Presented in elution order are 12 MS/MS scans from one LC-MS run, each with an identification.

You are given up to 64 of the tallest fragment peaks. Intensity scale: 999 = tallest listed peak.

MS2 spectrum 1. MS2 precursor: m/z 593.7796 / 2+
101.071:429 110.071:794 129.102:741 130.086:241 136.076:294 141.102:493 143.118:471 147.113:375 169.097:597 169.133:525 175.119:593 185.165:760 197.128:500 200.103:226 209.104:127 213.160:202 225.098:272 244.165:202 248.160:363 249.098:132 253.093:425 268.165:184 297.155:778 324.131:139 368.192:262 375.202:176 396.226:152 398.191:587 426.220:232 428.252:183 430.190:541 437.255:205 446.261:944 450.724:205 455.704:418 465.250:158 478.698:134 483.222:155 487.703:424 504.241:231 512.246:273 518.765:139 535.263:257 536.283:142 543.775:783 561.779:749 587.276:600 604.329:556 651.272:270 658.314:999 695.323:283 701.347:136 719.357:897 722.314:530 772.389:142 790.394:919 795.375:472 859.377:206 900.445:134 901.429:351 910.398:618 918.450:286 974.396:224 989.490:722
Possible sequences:
#1 VLDHAM[Oxidation]EAER, probability 99%
Intensity explained: 39%; Cleavages seen: 7 of 9
Identified fragments:
110.07,imm H
175.12,y1
185.17,a2
213.16,b2
324.13,internal-DHA
375.20,y3
398.19,y7-CH4SO++
430.19,y7++
455.70,y8-CH4SO++
465.25,b4
478.70,y8-H2O++
487.70,y8++
504.24,y4
536.28,b5
561.78,p-CH4SO++
587.28,y5-CH4SO
651.27,y5
658.31,y6-CH4SO
722.31,y6
795.38,y7-CH4SO
859.38,y7
910.40,y8-CH4SO
974.40,y8
Probably mixed in: VPAQANGTPTTK/2 at m/z 592.82, with y1 147.11, b2 197.13, y2 248.16, b3 268.17, b4 396.23, y4 446.26, y6 604.33

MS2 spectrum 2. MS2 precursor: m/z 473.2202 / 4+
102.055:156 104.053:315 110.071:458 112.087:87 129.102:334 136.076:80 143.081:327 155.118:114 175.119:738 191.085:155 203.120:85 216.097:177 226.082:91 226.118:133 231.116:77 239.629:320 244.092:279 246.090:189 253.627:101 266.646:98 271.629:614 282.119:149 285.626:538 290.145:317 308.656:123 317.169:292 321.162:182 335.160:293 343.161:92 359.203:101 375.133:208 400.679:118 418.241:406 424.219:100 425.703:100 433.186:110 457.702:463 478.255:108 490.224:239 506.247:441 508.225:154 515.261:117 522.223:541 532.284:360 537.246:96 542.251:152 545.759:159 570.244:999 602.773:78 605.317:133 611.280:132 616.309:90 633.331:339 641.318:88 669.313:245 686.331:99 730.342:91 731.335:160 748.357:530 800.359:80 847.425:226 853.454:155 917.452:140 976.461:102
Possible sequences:
#1 M[Oxidation]REHVMNEVDTNKDR, probability 99%
Intensity explained: 75%; Cleavages seen: 12 of 14
Identified fragments:
102.06,imm E
104.05,imm M
110.07,imm H
112.09,imm R-NH3
175.12,y1
203.12,internal-VM-CO
216.10,internal-TN
226.08,internal-NE-H2O
231.12,internal-VM
244.09,internal-NE
246.09,internal-MN
266.65,y4++
285.63,b4++
290.15,y2
308.66,y5-NH3++
317.17,y5++
335.16,b5++
343.16,internal-NEV
375.13,internal-MNE
400.68,b6++
418.24,y3
424.22,y7++
433.19,b3
457.70,b7++
506.25,b4-CH4SO
515.26,y4-NH3
522.22,b8++
532.28,y4
537.25,y9-NH3++
542.25,a4
545.76,y9++
570.24,b4
602.77,y10-NH3++
605.32,b5-CH4SO
611.28,y10++
616.31,y5-NH3
633.33,y5
641.32,a5
669.31,b5
730.34,y6-H2O
731.34,y6-NH3
748.36,y6
800.36,b6
847.43,y7
976.46,y8

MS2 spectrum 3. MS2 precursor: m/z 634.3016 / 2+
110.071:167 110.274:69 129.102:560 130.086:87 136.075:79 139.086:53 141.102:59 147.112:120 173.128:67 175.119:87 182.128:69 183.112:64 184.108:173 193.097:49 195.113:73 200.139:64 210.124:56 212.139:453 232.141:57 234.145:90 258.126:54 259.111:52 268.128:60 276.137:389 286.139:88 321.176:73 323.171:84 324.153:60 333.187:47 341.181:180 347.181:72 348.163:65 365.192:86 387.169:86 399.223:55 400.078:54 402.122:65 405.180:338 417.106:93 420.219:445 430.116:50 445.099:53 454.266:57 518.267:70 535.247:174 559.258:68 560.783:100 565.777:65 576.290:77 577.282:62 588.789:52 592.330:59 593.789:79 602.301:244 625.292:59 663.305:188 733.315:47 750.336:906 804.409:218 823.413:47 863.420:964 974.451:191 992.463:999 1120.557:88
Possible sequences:
#1 M[Oxidation]KELSQDSTGR, probability 99%
Intensity explained: 64%; Cleavages seen: 10 of 10
Identified fragments:
175.12,y1
212.14,b2-CH4SO
232.14,y2
258.13,b2-H2O
259.11,b2-NH3
268.13,y5++
276.14,b2
333.19,y3
341.18,b3-CH4SO
387.17,b3-H2O
405.18,b3
420.22,y4
454.27,b4-CH4SO
518.27,b4
535.25,y5
560.78,y10++
602.30,p-CH4SO++
625.29,p-H2O++
663.31,y6
733.32,y7-NH3
750.34,y7
863.42,y8
974.45,y9-H2O
992.46,y9
1120.56,y10

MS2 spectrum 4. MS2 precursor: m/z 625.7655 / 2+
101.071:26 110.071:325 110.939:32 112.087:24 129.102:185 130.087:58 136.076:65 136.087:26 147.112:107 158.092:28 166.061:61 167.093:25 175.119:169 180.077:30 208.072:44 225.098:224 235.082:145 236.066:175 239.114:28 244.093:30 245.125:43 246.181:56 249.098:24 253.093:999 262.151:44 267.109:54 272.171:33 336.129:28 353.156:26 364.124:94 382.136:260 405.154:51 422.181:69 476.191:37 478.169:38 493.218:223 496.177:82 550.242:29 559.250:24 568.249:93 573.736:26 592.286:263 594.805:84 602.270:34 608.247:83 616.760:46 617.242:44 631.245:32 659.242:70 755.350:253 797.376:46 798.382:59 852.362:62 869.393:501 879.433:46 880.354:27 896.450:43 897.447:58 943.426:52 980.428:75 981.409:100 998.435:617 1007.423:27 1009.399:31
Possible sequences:
#1 DHENYVAC[Carbamidomethyl]SR, probability 99%
Intensity explained: 76%; Cleavages seen: 9 of 9
Identified fragments:
110.07,imm H
112.09,imm R-NH3
136.08,imm Y
158.09,y1-NH3
175.12,y1
225.10,a2
235.08,b2-H2O
239.11,internal-HE-CO
244.09,internal-EN
245.13,y2-NH3
249.10,internal-HE-H2O
253.09,b2
262.15,y2
267.11,internal-HE
364.12,b3-H2O
382.14,b3
405.15,y3-NH3
422.18,y3
476.19,y4-NH3
478.17,b4-H2O
493.22,y4
496.18,b4
559.25,y9-H2O++
568.25,y9++
592.29,y5
616.76,p-H2O++
631.25,a5
659.24,b5
755.35,y6
852.36,y7-NH3
869.39,y7
980.43,y8-H2O
981.41,y8-NH3
998.44,y8

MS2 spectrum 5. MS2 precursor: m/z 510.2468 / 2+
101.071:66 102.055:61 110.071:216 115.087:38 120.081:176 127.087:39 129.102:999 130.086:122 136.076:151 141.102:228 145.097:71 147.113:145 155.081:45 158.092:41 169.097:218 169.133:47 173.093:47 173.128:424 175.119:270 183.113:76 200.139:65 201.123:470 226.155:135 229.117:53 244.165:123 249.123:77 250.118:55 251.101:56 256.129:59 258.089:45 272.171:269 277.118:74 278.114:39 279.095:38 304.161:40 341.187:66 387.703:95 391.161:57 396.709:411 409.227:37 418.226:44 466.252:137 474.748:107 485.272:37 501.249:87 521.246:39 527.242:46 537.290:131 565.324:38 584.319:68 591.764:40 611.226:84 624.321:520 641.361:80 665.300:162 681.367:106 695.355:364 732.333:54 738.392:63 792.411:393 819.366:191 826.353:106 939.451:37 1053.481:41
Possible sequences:
#1 SLSGSSPC[Carbamidomethyl]PK, probability 99%
Intensity explained: 32%; Cleavages seen: 5 of 9
Identified fragments:
129.10,y1-H2O
130.09,y1-NH3
147.11,y1
173.13,a2
183.11,b2-H2O
201.12,b2
226.16,y2-H2O
244.17,y2
501.25,y4
732.33,y7
819.37,y8
Probably mixed in: DLPASAGHPR/2 at m/z 510.77, with y1 175.12, b2 229.12, y2 272.17, y3 409.23, y4 466.25, y5 537.29, y6 624.32, y7 695.36, y8 792.41

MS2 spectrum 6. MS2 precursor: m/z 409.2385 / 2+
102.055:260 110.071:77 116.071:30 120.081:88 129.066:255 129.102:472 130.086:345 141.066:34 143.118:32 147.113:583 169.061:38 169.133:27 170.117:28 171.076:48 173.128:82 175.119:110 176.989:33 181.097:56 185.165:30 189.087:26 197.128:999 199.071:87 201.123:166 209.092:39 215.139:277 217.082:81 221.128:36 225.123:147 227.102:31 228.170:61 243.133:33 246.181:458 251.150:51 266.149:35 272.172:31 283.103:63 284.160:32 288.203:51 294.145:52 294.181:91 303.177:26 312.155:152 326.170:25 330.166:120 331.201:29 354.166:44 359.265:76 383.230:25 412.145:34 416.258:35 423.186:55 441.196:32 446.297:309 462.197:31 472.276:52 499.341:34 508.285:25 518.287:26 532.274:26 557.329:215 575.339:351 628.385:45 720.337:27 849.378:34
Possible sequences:
#1 EIESIVK, probability 99%
Intensity explained: 60%; Cleavages seen: 5 of 6
Identified fragments:
102.06,a1
129.10,y1-H2O
130.09,y1-NH3
147.11,y1
173.13,internal-SI-CO
189.09,internal-ES-CO
199.07,internal-ES-H2O
201.12,internal-SI
215.14,a2
217.08,internal-ES
225.12,b2-H2O
228.17,y2-H2O
243.13,b2
246.18,y2
312.16,internal-IES-H2O
330.17,internal-IES
354.17,b3-H2O
359.27,y3
441.20,b4-H2O
446.30,y4
557.33,y5-H2O
575.34,y5

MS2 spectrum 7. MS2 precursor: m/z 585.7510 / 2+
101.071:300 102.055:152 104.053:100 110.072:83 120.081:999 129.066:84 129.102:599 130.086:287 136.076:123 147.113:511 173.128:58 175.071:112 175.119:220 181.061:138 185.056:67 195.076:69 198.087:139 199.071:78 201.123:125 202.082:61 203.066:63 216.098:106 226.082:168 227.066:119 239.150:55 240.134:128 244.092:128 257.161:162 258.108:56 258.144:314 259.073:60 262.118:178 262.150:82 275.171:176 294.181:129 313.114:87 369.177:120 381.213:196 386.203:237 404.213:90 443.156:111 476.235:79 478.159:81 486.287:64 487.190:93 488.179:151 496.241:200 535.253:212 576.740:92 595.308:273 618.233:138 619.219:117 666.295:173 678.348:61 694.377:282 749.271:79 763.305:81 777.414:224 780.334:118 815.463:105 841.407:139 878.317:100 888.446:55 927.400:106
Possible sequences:
#1 QDFNMMEQK, probability 99%
Intensity explained: 61%; Cleavages seen: 7 of 8
Identified fragments:
101.07,a1
102.06,imm E
104.05,imm M
120.08,imm F
129.10,y1-H2O
130.09,y1-NH3
147.11,y1
216.10,a2
226.08,b2-H2O
227.07,b2-NH3
244.09,b2
257.16,y2-H2O
258.11,internal-EQ
258.14,y2-NH3
262.12,internal-FN
275.17,y2
386.20,y3-H2O
404.21,y3
487.19,b4-H2O
488.18,b4-NH3
535.25,y4
576.74,p-H2O++
618.23,b5-H2O
619.22,b5-NH3
666.30,y5
749.27,b6-H2O
763.31,y6-NH3
780.33,y6
878.32,b7-H2O
927.40,y7
Probably mixed in: DSQM[Oxidation]VVDSFK/2 at m/z 586.27, with b2 203.07, y2 294.18, y3 381.21, b4 478.16, y4 496.24, y5 595.31, y6 694.38, y7 841.41

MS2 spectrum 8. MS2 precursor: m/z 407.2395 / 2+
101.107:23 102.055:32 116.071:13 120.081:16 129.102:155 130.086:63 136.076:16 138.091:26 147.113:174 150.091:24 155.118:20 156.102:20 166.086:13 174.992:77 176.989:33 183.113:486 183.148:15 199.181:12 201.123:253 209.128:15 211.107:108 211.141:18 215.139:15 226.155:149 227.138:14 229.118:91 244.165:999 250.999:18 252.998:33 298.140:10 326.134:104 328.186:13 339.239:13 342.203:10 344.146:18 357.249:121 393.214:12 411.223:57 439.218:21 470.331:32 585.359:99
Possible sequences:
#1 EVDLIPK, probability 99%
Intensity explained: 72%; Cleavages seen: 5 of 6
Identified fragments:
101.11,imm K
102.06,a1
129.10,y1-H2O
130.09,y1-NH3
147.11,y1
201.12,a2
211.11,b2-H2O
226.16,y2-H2O
227.14,y2-NH3
229.12,b2
244.17,y2
326.13,b3-H2O
328.19,internal-VDL
339.24,y3-H2O
342.20,internal-DLI
344.15,b3
357.25,y3
439.22,b4-H2O
470.33,y4
585.36,y5

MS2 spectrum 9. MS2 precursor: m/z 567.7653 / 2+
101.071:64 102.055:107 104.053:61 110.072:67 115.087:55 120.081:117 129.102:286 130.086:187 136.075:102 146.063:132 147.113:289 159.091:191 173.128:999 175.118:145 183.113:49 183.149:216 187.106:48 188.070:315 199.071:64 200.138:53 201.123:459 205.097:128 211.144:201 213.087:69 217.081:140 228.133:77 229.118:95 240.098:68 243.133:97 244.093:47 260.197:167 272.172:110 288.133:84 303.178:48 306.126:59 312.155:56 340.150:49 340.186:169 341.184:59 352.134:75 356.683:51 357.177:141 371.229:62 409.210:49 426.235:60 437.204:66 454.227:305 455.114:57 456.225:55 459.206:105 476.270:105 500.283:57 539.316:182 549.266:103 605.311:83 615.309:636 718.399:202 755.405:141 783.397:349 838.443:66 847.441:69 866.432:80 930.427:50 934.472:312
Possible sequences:
#1 TRLEDPAM[Oxidation]W, probability 99%
Intensity explained: 22%; Cleavages seen: 5 of 8
Identified fragments:
102.06,imm E
104.05,imm M
159.09,imm W
205.10,y1
288.13,y2-CH4SO
352.13,y2
356.68,b6++
456.23,y4-CH4SO
500.28,b4
615.31,b5
755.41,a7
783.40,b7
866.43,b8-CH4SO
930.43,b8
Probably mixed in: SLSELETDIK/2 at m/z 567.80, with y1 147.11, b2 201.12, y2 260.20, y4 476.27, y5 605.31, y6 718.40, y7 847.44, y8 934.47

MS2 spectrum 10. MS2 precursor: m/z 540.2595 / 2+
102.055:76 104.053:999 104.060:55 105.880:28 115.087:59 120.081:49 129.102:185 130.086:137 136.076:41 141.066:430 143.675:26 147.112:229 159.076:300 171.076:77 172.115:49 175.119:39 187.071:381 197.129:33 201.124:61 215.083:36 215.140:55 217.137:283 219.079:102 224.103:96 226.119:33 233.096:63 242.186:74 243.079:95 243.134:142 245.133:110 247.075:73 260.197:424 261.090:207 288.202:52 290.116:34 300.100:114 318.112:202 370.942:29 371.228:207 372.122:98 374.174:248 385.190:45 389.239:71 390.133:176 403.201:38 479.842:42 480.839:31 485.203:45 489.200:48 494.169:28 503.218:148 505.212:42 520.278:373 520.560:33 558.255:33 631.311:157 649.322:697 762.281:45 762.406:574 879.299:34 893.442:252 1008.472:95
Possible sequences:
#1 ADMLEMELK, probability 99%
Intensity explained: 83%; Cleavages seen: 8 of 8
Identified fragments:
102.06,imm E
104.05,imm M
129.10,y1-H2O
130.09,y1-NH3
147.11,y1
159.08,a2
187.07,b2
215.14,internal-LE-CO
217.14,internal-ML-CO
219.08,internal-DM-CO
233.10,internal-EM-CO
242.19,y2-H2O
243.08,internal-EM-H2O
243.13,internal-LE
245.13,internal-ML
247.08,internal-DM
260.20,y2
261.09,internal-EM
290.12,a3
300.10,b3-H2O
318.11,b3
371.23,y3-H2O
372.12,internal-EME-H2O
374.17,internal-MLE
389.24,y3
390.13,internal-EME
489.20,internal-DMLE
503.22,internal-LEME
505.21,internal-MLEM
520.28,y4
631.31,y5-H2O
649.32,y5
762.41,y6
893.44,y7
1008.47,y8

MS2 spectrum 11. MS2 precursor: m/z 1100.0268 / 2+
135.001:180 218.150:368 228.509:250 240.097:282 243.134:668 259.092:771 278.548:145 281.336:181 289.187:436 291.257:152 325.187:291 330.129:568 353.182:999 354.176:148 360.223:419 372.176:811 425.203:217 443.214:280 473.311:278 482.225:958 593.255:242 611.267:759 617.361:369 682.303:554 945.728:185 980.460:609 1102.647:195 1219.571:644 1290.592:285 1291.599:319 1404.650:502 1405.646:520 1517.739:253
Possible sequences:
#1 [Gln->pyro-Glu]-QQLEEALNASQEEEGSLAAAK, probability 99%
Intensity explained: 84%; Cleavages seen: 12 of 20
Identified fragments:
218.15,y2
240.10,b2
243.13,internal-LE
259.09,internal-EE
289.19,y3
325.19,a3
330.13,internal-EEA
353.18,b3
360.22,y4
372.18,internal-LEE
443.21,internal-LEEA
473.31,y5
482.23,b4
593.26,b5-H2O
611.27,b5
617.36,y7
682.30,b6
980.46,b9
1219.57,y12
1404.65,y14
1405.65,y14 iso1
1517.74,y15

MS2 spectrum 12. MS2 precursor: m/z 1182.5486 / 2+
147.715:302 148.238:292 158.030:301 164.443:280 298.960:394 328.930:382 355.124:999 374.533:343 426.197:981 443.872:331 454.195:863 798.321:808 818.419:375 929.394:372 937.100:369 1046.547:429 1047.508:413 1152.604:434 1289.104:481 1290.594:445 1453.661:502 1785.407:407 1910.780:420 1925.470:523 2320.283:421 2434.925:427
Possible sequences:
#1 [Gln->pyro-Glu]-QENVSQEIYEDVEDLKNNSK, probability 90%
Intensity explained: 41%; Cleavages seen: 6 of 19
Identified fragments:
355.12,b3
426.20,a4
454.20,b4
798.32,b7
1046.55,y9
1290.59,y11
1453.66,y12

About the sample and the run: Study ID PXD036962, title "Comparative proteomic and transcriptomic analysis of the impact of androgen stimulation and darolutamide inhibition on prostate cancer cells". Source species: Homo sapiens. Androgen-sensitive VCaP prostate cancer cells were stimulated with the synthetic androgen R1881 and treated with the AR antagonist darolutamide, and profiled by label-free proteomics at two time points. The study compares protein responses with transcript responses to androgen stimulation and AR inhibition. The sample: strain: VCaP; material: prostate cancer cell line. The digest was prepared with trypsin. Note that the data were acquired on Q Exactive Plus with HCD fragmentation.